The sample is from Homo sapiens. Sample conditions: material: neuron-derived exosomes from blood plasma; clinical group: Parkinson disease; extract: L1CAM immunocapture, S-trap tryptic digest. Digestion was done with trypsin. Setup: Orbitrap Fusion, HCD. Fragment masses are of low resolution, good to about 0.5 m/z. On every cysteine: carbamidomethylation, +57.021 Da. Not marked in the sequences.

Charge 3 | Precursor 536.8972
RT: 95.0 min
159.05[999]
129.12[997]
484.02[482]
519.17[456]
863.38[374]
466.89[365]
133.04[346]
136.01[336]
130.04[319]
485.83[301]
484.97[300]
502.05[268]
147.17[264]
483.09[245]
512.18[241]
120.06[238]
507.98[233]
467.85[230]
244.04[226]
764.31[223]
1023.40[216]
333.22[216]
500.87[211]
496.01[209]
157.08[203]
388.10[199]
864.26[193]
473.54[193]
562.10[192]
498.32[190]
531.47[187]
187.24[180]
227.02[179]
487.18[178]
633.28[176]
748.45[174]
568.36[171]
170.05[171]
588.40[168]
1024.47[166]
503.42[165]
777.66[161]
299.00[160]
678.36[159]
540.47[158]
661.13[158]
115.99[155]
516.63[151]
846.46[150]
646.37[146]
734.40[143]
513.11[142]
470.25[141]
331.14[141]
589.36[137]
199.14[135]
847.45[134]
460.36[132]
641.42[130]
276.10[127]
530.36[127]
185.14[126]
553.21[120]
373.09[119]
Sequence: GVWGSVCDDNWGEK 99%
PTMs: only the fixed ones
Chemical formula: C69H97N19O24S
Calculated mass: 1607.6675 Da
Precursor mass error: +1.4 ppm
Protein match: CD5 antigen-like (CD5L, O43866)
Protein positions: 263-276
Taxon: Homo sapiens
Neutral mass: 1607.670 Da
Residues the ladder does not order: G1-V2, W3-S5
Fragment annotation: 147.17 = y1 | 276.10 = y2 | 333.22 = y3 | 519.17 = y4 | 633.28 = y5 | 748.45 = y6 | 863.38 = y7 | 1023.40 = y8 | 512.18 = y8²⁺ | 562.10 = y9²⁺ | 157.08 = b2 | 487.18 = b5 | 129.12 = a2 or y1-H2O | 159.05 = imm. W | 864.26 = y7 iso1 | 1024.47 = y8 iso1